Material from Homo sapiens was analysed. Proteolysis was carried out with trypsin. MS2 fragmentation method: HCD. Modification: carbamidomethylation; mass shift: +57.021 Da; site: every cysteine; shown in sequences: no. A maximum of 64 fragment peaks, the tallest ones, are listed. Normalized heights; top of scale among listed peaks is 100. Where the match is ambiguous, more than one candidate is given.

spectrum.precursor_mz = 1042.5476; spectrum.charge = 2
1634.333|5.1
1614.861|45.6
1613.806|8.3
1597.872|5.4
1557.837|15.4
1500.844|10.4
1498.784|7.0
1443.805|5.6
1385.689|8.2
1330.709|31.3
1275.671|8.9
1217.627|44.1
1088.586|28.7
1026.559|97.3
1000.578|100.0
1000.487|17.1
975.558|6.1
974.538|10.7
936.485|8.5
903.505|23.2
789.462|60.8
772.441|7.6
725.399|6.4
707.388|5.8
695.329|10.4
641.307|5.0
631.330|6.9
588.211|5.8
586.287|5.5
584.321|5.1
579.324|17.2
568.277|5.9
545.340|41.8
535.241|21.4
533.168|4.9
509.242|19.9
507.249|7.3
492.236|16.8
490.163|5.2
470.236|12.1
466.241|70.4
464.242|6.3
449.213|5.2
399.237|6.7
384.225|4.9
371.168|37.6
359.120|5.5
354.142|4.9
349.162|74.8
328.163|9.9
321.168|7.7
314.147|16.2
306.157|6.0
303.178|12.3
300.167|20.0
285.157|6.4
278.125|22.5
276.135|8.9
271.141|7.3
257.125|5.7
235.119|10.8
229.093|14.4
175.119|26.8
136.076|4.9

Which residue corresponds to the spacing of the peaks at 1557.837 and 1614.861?
A residue mass of 57.021, that of glycine (G), matches the observed gap of 57.024.

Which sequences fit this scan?
(carb)-VGGGGVGGGLLENANPLIYQR
Chance of being right: 99%

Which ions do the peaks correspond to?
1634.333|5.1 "unassigned"
1614.861|45.6 "y(15)+"
1613.806|8.3 "unassigned"
1597.872|5.4 "unassigned"
1557.837|15.4 "y(14)+"
1500.844|10.4 "unassigned"
1498.784|7.0 "unassigned"
1443.805|5.6 "y(12)+"
1385.689|8.2 "unassigned"
1330.709|31.3 "y(11)+"
1275.671|8.9 "unassigned"
1217.627|44.1 "y(10)+"
1088.586|28.7 "y(9)+"
1026.559|97.3 "unassigned"
1000.578|100.0 "unassigned"
1000.487|17.1 "unassigned"
975.558|6.1 "unassigned"
974.538|10.7 "y(8)+"
936.485|8.5 "unassigned"
903.505|23.2 "y(7)+"
789.462|60.8 "y(6)+"
772.441|7.6 "y(6)-NH3+"
725.399|6.4 "unassigned"
707.388|5.8 "unassigned"
695.329|10.4 "unassigned"
641.307|5.0 "unassigned"
631.330|6.9 "unassigned"
588.211|5.8 "unassigned"
586.287|5.5 "unassigned"
584.321|5.1 "unassigned"
579.324|17.2 "y(4)+"
568.277|5.9 "unassigned"
545.340|41.8 "unassigned"
535.241|21.4 "unassigned"
533.168|4.9 "unassigned"
509.242|19.9 "b(7)-H2O+"
507.249|7.3 "unassigned"
492.236|16.8 "unassigned"
490.163|5.2 "unassigned"
470.236|12.1 "b(6)+"
466.241|70.4 "y(3)+"
464.242|6.3 "unassigned"
449.213|5.2 "y(3)-NH3+"
399.237|6.7 "unassigned"
384.225|4.9 "unassigned"
371.168|37.6 "b(5)+"
359.120|5.5 "unassigned"
354.142|4.9 "unassigned"
349.162|74.8 "unassigned"
328.163|9.9 "unassigned"
321.168|7.7 "unassigned"
314.147|16.2 "b(4)+"
306.157|6.0 "unassigned"
303.178|12.3 "y(2)+"
300.167|20.0 "unassigned"
285.157|6.4 "internal GGGL"
278.125|22.5 "unassigned"
276.135|8.9 "unassigned"
271.141|7.3 "internal GGGV"
257.125|5.7 "b(3)+"
235.119|10.8 "unassigned"
229.093|14.4 "internal GGGG"
175.119|26.8 "y(1)+"
136.076|4.9 "imm(Y)"

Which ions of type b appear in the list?
b3, b4, b5 and b6.

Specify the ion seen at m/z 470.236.
The ion b(6)+ gives the peak at m/z 470.236; it corresponds to the first 6 residues (VGGGGV), charge 1+.